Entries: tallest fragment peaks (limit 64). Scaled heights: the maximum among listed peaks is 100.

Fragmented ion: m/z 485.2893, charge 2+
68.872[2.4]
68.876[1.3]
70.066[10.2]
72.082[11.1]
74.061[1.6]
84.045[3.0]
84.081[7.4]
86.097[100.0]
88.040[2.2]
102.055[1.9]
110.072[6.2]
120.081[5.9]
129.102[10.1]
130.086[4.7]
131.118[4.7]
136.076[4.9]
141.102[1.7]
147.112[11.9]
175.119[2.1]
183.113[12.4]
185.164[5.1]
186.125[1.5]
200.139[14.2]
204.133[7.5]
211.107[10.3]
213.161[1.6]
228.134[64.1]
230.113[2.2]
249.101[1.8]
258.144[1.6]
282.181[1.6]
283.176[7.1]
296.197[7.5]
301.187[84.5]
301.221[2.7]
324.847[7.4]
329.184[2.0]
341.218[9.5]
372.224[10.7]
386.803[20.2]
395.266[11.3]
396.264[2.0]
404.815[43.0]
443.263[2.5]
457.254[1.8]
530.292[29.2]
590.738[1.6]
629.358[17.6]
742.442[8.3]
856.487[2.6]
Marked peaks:
- immonium L/I, 86.097
- y3, 301.187
- b2, 228.134
- y6, 530.292
- y7, 629.358
- a2, 200.139
- y1, 147.112
- immonium V, 72.082
- y4, 372.224
- b2-NH3, 211.107
- immonium P, 70.066
- y1-H2O, 129.102
- b3, 341.218
- y8, 742.442
- y2, 204.133
- immonium K-NH3, 84.081
- y3-H2O, 283.176
- internal LV-CO, 185.164
- y1-NH3, 130.086
- y9, 856.487
- y5, 443.263
- internal SAA, 230.113
- internal VSAA, 329.184
- internal LV, 213.161
- internal VSA, 258.144
- y2-H2O, 186.125
Potential peptides:
#1 LNLVSAAPGK (confidence 0.99)
Mods: none
Chemical formula: C43H76N12O13
Calculated mass: 968.5655 Da
Precursor mass error: -1.5 ppm
Backbone bonds with an ion: 9 of 9
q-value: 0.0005
Source protein: Acyl-coenzyme A thioesterase 13 (acot13.S, A9ULW5)
Protein positions: 29-38
Precursor neutral mass: 968.564 Da
Order not shown by the fragments: none

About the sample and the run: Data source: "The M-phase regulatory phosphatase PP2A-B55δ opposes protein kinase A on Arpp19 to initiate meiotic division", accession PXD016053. organism=Xenopus laevis. Proteins trypsin-digested overnight, desalted on ZipTip C18; nanoLC (50 cm PepMap C18, 98 min gradient) on Q Exactive Plus, full scan 70,000 resolution, HCD Top20 data-dependent MS/MS. Peptides were produced with trypsin as the protease. Data were collected on Q Exactive Plus.